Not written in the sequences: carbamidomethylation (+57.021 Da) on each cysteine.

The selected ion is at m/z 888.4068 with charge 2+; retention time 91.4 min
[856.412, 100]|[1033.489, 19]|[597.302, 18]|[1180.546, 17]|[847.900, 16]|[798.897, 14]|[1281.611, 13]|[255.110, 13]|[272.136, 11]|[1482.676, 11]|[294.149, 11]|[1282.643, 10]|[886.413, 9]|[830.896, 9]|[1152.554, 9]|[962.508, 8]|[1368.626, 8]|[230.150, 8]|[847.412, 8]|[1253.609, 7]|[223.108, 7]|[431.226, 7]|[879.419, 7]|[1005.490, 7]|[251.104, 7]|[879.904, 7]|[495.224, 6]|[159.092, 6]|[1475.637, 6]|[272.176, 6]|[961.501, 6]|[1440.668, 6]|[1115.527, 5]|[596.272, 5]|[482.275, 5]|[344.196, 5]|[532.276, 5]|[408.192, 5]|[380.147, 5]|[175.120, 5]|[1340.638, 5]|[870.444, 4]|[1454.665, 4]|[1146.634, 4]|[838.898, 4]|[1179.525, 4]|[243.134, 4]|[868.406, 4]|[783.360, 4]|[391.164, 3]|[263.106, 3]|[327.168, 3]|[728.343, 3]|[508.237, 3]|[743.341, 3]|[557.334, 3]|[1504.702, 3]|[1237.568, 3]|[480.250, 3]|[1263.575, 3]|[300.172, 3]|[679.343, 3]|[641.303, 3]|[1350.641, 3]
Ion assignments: prec-CH4SO^2 (856.412) | b9 (1033.489) | b5 (597.302) | b10 (1180.546) | y14-CH4SO^2 (798.897) | b11 (1281.611) | b2-NH3 (255.110) | b2 (272.136) | b13 (1482.676) | y2 (294.149) | b8 (886.413) | y14^2 (830.896) | a10 (1152.554) | b12 (1368.626) | y2-CH4SO (230.150) | a11 (1253.609) | y4-CH4SO (431.226) | prec-H2O^2 (879.419) | a9 (1005.490) | prec-NH3^2 (879.904) | y4 (495.224) | y10-CH4SO (1115.527) | y5 (596.272) | b4 (482.275) | y3-CH4SO (344.196) | y5-CH4SO (532.276) | y3 (408.192) | a12 (1340.638) | y10 (1179.525) | b8-H2O (868.406) | y3-NH3 (391.164) | b6 (728.343) | b9-H2O^2 (508.237) | y6 (743.341) | y13 (1504.702) | b11-H2O (1263.575) | y6-CH4SO (679.343) | b11^2 (641.303)
Likeliest peptide: DRPIDMASFFTSNM(+15.99)K (confidence 0.99)
Chemical formula: C76H118N20O25S2 | Theoretical neutral mass: 1774.8018 Da | Matched intensity: 73% | Precursor neutral mass: 1774.799 Da | Cleavage: one end was not made by the enzyme

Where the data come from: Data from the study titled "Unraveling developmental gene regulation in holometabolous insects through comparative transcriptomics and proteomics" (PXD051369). Source organism: Bombyx mori. The sample: material: whole animal; time: pupa, day 3 post-pupation; stage: pupa. Proteins were proteolysed with trypsin. Instrument and fragmentation method: Orbitrap Exploris 480, HCD.